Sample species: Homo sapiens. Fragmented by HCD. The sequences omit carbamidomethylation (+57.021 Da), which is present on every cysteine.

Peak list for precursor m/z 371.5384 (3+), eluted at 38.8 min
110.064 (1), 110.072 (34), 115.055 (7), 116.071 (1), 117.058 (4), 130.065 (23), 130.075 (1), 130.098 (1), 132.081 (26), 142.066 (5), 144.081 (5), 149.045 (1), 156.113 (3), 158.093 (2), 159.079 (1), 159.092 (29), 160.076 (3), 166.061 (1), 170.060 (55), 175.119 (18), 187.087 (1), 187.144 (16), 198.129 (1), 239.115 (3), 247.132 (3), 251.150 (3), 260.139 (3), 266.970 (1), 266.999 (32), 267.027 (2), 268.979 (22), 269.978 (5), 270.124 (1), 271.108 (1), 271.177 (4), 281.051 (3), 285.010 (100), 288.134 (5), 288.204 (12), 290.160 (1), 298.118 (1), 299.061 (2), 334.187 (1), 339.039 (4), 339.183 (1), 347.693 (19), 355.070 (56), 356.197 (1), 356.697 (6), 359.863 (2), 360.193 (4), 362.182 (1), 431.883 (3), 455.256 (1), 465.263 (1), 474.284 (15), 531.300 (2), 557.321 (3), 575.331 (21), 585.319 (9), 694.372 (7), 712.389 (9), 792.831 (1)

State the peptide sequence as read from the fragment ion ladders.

Given a precursor m/z of 371.5384 and a charge of 3+, the neutral mass equals 1111.593 Da.

y ladder, starting at 19.018 for water plus a proton, read from the C-terminus:
y1 175.119: +156.101 = R
y2 288.204: +113.085 = L/I
y3 474.284: +186.080 = W
y4 575.331: +101.047 = T
y5 712.389: +137.058 = H
From the final y ion to the full peptide (MH+): 400.21 = unidentified residues

Reading, N- to C-terminus: (400.21 Da)HTWLR (unresolved stretches are given as masses). L stands for leucine or isoleucine, which have the same mass.

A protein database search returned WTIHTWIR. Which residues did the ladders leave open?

- WTI: calculated 400.211, observed 400.21
The peptide's calculated mass is 1111.593 Da.

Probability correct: 0.99
Interpreted peaks:
m/z 175.12: y1
m/z 288.20: y2
m/z 474.28: y3
m/z 575.33: y4
m/z 712.39: y5
m/z 356.70: y5^2+
m/z 288.13: b2
m/z 158.09: y1-NH3
m/z 271.18: y2-NH3
m/z 557.32: y4-H2O
m/z 694.37: y5-H2O
m/z 347.69: y5-H2O^2+
m/z 270.12: b2-H2O
m/z 260.14: a2
m/z 110.07: imm. H
m/z 159.09: imm. W